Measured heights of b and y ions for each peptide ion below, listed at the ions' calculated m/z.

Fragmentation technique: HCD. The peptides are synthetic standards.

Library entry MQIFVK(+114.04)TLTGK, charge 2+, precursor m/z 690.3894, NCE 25
mass = 147.113 ab = 3 id = y1
mass = 204.134 ab = 13 id = y2
mass = 260.106 ab = 100 id = b2
mass = 305.182 ab = 14 id = y3
mass = 373.190 ab = 43 id = b3
mass = 418.266 ab = 6 id = y4
mass = 504.298 ab = 4 id = y8²⁺
mass = 519.314 ab = 17 id = y5
mass = 520.259 ab = 10 id = b4
mass = 560.840 ab = 19 id = y9²⁺
mass = 619.327 ab = 11 id = b5
mass = 624.869 ab = 10 id = y10²⁺
mass = 761.452 ab = 38 id = y6
mass = 860.520 ab = 38 id = y7
mass = 962.513 ab = 2 id = b7
mass = 1007.588 ab = 100 id = y8
mass = 1075.597 ab = 7 id = b8
mass = 1120.672 ab = 89 id = y9
mass = 1176.645 ab = 6 id = b9
mass = 1233.666 ab = 2 id = b10
mass = 1248.731 ab = 3 id = y10

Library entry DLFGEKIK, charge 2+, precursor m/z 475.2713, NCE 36
mass = 147.113 ab = 18 id = y1
mass = 229.118 ab = 39 id = b2
mass = 260.197 ab = 18 id = y2
mass = 361.216 ab = 21 id = y6²⁺
mass = 388.292 ab = 25 id = y3
mass = 517.334 ab = 11 id = y4
mass = 574.356 ab = 96 id = y5
mass = 721.424 ab = 100 id = y6

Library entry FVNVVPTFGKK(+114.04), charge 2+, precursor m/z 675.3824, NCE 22
mass = 247.144 ab = 4 id = b2
mass = 261.156 ab = 1 id = y1
mass = 361.187 ab = 11 id = b3
mass = 446.272 ab = 2 id = y3
mass = 460.255 ab = 33 id = b4
mass = 552.314 ab = 4 id = y9²⁺
mass = 559.324 ab = 33 id = b5
mass = 593.341 ab = 2 id = y4
mass = 694.388 ab = 1 id = y5
mass = 791.441 ab = 100 id = y6
mass = 890.509 ab = 22 id = y7
mass = 989.578 ab = 4 id = y8
mass = 1103.621 ab = 7 id = y9

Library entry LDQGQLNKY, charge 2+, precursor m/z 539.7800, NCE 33
mass = 182.081 ab = 30 id = y1
mass = 229.118 ab = 29 id = b2
mass = 310.176 ab = 39 id = y2
mass = 357.177 ab = 25 id = b3
mass = 414.198 ab = 4 id = b4
mass = 424.219 ab = 35 id = y3
mass = 425.725 ab = 2 id = y7²⁺
mass = 483.238 ab = 5 id = y8²⁺
mass = 537.303 ab = 27 id = y4
mass = 542.257 ab = 16 id = b5
mass = 655.341 ab = 7 id = b6
mass = 665.362 ab = 8 id = y5
mass = 722.383 ab = 89 id = y6
mass = 769.384 ab = 8 id = b7
mass = 850.442 ab = 17 id = y7
mass = 897.479 ab = 6 id = b8
mass = 965.469 ab = 100 id = y8

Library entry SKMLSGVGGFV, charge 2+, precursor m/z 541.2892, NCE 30
mass = 118.086 ab = 61 id = y1
mass = 265.155 ab = 75 id = y2
mass = 322.176 ab = 6 id = y3
mass = 347.175 ab = 7 id = b3
mass = 379.198 ab = 15 id = y4
mass = 380.705 ab = 5 id = b8²⁺
mass = 409.215 ab = 10 id = b9²⁺
mass = 460.259 ab = 22 id = b4
mass = 478.266 ab = 5 id = y5
mass = 482.750 ab = 10 id = b10²⁺
mass = 535.287 ab = 9 id = y6
mass = 547.291 ab = 11 id = b5
mass = 604.312 ab = 11 id = b6
mass = 622.320 ab = 13 id = y7
mass = 703.381 ab = 38 id = b7
mass = 735.404 ab = 7 id = y8
mass = 760.402 ab = 10 id = b8
mass = 817.424 ab = 100 id = b9
mass = 866.444 ab = 22 id = y9
mass = 964.492 ab = 46 id = b10

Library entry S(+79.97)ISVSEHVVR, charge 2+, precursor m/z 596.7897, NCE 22
mass = 175.119 ab = 14 id = y1
mass = 274.187 ab = 8 id = y2
mass = 281.090 ab = 18 id = b2
mass = 363.698 ab = 5 id = y6²⁺
mass = 368.122 ab = 10 id = b3
mass = 373.256 ab = 8 id = y3
mass = 413.233 ab = 8 id = y7²⁺
mass = 456.749 ab = 100 id = y8²⁺
mass = 467.190 ab = 3 id = b4
mass = 510.315 ab = 11 id = y4
mass = 513.291 ab = 22 id = y9²⁺
mass = 554.222 ab = 3 id = b5
mass = 639.357 ab = 15 id = y5
mass = 726.389 ab = 86 id = y6
mass = 820.324 ab = 3 id = b7
mass = 825.458 ab = 28 id = y7
mass = 912.490 ab = 36 id = y8
mass = 1018.461 ab = 8 id = b9

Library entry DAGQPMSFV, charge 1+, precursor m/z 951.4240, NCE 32
mass = 187.071 ab = 26 id = b2
mass = 244.093 ab = 9 id = b3
mass = 265.155 ab = 9 id = y2
mass = 352.187 ab = 13 id = y3
mass = 372.151 ab = 19 id = b4
mass = 469.204 ab = 7 id = b5
mass = 483.227 ab = 5 id = y4
mass = 580.280 ab = 100 id = y5
mass = 600.245 ab = 5 id = b6
mass = 687.277 ab = 5 id = b7
mass = 708.339 ab = 1 id = y6
mass = 834.345 ab = 3 id = b8

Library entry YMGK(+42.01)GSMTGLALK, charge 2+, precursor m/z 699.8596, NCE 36
mass = 147.113 ab = 26 id = y1
mass = 260.197 ab = 22 id = y2
mass = 295.111 ab = 25 id = b2
mass = 331.234 ab = 34 id = y3
mass = 352.133 ab = 6 id = b3
mass = 444.318 ab = 11 id = y4
mass = 501.340 ab = 29 id = y5
mass = 522.238 ab = 1 id = b4
mass = 524.297 ab = 6 id = y10²⁺
mass = 602.387 ab = 28 id = y6
mass = 733.428 ab = 17 id = y7
mass = 820.460 ab = 25 id = y8
mass = 877.481 ab = 100 id = y9
mass = 955.401 ab = 2 id = b9
mass = 1047.587 ab = 12 id = y10
mass = 1104.608 ab = 56 id = y11
mass = 1235.649 ab = 6 id = y12

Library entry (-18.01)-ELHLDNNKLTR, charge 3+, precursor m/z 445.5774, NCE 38
mass = 175.119 ab = 39 id = y1
mass = 259.176 ab = 5 id = y4²⁺
mass = 276.167 ab = 59 id = y2
mass = 362.182 ab = 84 id = b3
mass = 373.219 ab = 5 id = y6²⁺
mass = 389.251 ab = 100 id = y3
mass = 430.733 ab = 4 id = y7²⁺
mass = 475.266 ab = 12 id = b4
mass = 487.275 ab = 6 id = y8²⁺
mass = 517.346 ab = 21 id = y4
mass = 555.804 ab = 3 id = y9²⁺
mass = 590.293 ab = 25 id = b5
mass = 631.389 ab = 5 id = y5
mass = 704.336 ab = 7 id = b6
mass = 745.432 ab = 4 id = y6
mass = 860.458 ab = 9 id = y7

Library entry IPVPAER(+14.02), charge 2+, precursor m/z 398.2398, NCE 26
mass = 189.135 ab = 3 id = y1
mass = 211.144 ab = 18 id = b2
mass = 243.637 ab = 16 id = y4²⁺
mass = 293.171 ab = 2 id = y5²⁺
mass = 310.213 ab = 4 id = b3
mass = 341.698 ab = 23 id = y6²⁺
mass = 389.214 ab = 2 id = y3
mass = 486.267 ab = 100 id = y4
mass = 585.336 ab = 18 id = y5
mass = 682.388 ab = 23 id = y6

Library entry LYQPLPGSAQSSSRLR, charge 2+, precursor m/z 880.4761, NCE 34
mass = 175.119 ab = 18 id = y1
mass = 277.155 ab = 27 id = b2
mass = 405.213 ab = 43 id = b3
mass = 502.266 ab = 16 id = b4
mass = 573.305 ab = 77 id = y11²⁺
mass = 629.847 ab = 11 id = y12²⁺
mass = 678.373 ab = 100 id = y13²⁺
mass = 742.402 ab = 27 id = y14²⁺
mass = 823.934 ab = 19 id = y15²⁺
mass = 833.459 ab = 6 id = y7
mass = 1145.602 ab = 64 id = y11
mass = 1355.739 ab = 43 id = y13